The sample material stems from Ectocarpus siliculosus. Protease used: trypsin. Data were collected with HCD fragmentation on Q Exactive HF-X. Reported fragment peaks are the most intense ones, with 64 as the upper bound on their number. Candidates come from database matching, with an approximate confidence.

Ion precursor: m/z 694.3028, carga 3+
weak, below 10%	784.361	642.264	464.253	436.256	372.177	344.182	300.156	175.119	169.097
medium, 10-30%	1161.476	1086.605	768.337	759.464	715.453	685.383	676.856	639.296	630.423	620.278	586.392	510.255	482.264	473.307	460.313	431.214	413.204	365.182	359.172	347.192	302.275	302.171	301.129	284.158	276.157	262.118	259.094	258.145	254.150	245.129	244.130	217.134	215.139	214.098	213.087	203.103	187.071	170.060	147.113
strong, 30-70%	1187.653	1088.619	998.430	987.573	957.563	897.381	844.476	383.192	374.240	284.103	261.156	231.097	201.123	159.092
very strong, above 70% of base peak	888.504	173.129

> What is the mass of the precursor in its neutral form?
(m/z − 1.00728) × 3 = 2079.887 Da.

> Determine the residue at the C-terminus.
Lysine, K.

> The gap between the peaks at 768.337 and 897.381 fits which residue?
Taking the difference yields 129.044, in agreement with glutamate (E), residue mass 129.043.

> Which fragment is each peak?
147.113 (y1 +K), 276.157 (y2 +E), 347.192 (y3 +A), 510.255 (y4 +Y), 639.296 (y5 +E), 768.337 (y6 +E), 897.381 (y7 +E), 998.430 (y8 +T), 301.129 (b2 +WN), 258.145 (y2-H2O), 284.103 (b2-NH3), 642.264 (b5-NH3), 359.172 (int NPF), 620.278 (int PFNFN), 159.092 (imm W)

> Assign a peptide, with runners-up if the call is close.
{"WNPFNFNYTEEEYAEK": "99%"}

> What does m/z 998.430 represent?
The peak at m/z 998.430 comes from y8, that is, the last 8 residues (TEEEYAEK), charge 1+.

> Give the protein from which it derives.
Light harvesting complex protein (LHCP31, D7FUR2), residues 188 to 203.